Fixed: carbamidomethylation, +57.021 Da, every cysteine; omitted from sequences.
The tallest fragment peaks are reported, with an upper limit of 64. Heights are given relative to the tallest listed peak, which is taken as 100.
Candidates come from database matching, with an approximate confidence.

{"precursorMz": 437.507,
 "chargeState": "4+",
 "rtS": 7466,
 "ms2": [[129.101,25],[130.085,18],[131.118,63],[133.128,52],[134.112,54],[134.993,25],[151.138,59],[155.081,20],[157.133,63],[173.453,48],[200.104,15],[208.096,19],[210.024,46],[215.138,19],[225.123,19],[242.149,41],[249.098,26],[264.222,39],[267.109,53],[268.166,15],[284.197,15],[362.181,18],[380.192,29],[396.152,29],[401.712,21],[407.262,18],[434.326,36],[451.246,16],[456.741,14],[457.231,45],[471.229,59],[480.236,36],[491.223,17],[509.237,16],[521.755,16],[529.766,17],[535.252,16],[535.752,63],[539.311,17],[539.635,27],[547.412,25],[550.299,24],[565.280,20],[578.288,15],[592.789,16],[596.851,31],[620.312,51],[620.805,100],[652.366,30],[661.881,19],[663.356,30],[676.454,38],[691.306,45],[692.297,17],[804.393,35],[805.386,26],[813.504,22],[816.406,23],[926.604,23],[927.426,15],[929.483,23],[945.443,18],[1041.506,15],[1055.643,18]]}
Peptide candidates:
  LQAIEHELHELGLLK(+4.03) | high
PTMs: a SILAC label on K15; Chemical formula: C79H127[2H]4N21O23; Calculated monoisotopic mass: 1745.9978 Da; Matched intensity: 34%; Bonds covered: 10 of 14; Source protein: Glutaminyl-peptide cyclotransferase (QPCT, Q16769); Protein positions: 271-285; Residues whose order the peaks leave open: L1-Q2, A3-E5, G12-L13
Annotation:
151.138 → y1
264.222 → y2
434.326 → y4
547.412 → y5
676.454 → y6
813.504 → y7
407.262 → y7++
926.604 → y8
1055.643 → y9
596.851 → y10++
242.149 → b2
133.128 → y1-H2O
134.112 → y1-NH3
652.366 → y11-H2O++
225.123 → b2-NH3
804.393 → b7-NH3
284.197 → internal-LGL
362.181 → internal-IEH-H2O
380.192 → internal-IEH
396.152 → internal-EHE
509.237 → internal-IEHE

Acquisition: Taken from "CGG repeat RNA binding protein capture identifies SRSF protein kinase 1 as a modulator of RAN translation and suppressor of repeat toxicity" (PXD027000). Sample source (organism): Homo sapiens. Sample details: strain: HEK293T; material: cells; extract: FLAG pull-down of PP7-tagged RNA. Protein digestion was performed with trypsin. Tandem mass spectra were obtained on Orbitrap Fusion by means of HCD fragmentation.